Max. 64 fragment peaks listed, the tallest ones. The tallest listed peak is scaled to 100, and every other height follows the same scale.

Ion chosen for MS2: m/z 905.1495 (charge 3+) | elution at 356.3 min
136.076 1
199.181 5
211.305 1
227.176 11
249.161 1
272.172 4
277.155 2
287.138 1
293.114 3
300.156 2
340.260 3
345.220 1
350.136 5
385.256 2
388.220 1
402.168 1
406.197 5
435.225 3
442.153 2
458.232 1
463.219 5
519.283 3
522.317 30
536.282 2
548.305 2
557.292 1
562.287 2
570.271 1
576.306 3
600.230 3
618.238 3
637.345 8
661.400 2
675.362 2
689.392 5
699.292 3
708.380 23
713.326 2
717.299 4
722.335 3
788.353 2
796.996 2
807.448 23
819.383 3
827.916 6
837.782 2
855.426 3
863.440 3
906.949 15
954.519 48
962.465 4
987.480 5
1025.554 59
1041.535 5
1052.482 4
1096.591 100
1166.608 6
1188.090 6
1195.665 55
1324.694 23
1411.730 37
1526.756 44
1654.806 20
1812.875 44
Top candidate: LLIYEGLVSAQDSEVAAFVADHLPR - firm
Formula: C123H193N31O38
Calculated mass: 2712.4123 Da
Explained intensity: 88%
Measured neutral mass: 2712.427 Da
Matched peaks: 272.172 (y2 +PR), 385.256 (y3 +L), 522.317 (y4 +H), 637.345 (y5 +D), 708.380 (y6 +A), 807.448 (y7 +V), 954.519 (y8 +F), 1025.554 (y9 +A), 1096.591 (y10 +A), 1195.665 (y11 +V), 1324.694 (y12 +E), 1411.730 (y13 +S), 1526.756 (y14 +D), 1654.806 (y15 +Q), 827.916 (y15^2), 863.440 (y16^2 +A), 1812.875 (y17 +S), 906.949 (y17^2), 1041.535 (y20^2 +GLV), 227.176 (b2 +LL), 340.260 (b3 +I), 689.392 (b6 +YEG), 199.181 (a2), 249.161 (IY-28 internal), 277.155 (IY internal), 287.138 (SAQ internal), 293.114 (YE internal), 300.156 (EGL internal), 350.136 (YEG internal), 406.197 (IYE internal), 463.219 (IYEG internal), 519.283 (LIYE internal), 136.076 (Y immonium)

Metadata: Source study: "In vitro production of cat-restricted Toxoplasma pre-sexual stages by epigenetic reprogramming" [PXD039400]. Species in the dataset: Homo sapiens and Toxoplasma gondii RH. Recorded for this sample: strain: RH AP2XII-1 mAID / AP2XI-2 mAID; material: infected human foreskin fibroblast cells; genotype: AP2XII-1 and AP2XI-2 conditional double knockdown (auxin-inducible degron); treatment: indole-3-acetic acid (AP2 depletion); time: 48 h; medium: DMEM with 10% fetal bovine serum. Proteolytic enzyme: trypsin. What were the spectra measured on? Q Exactive HF.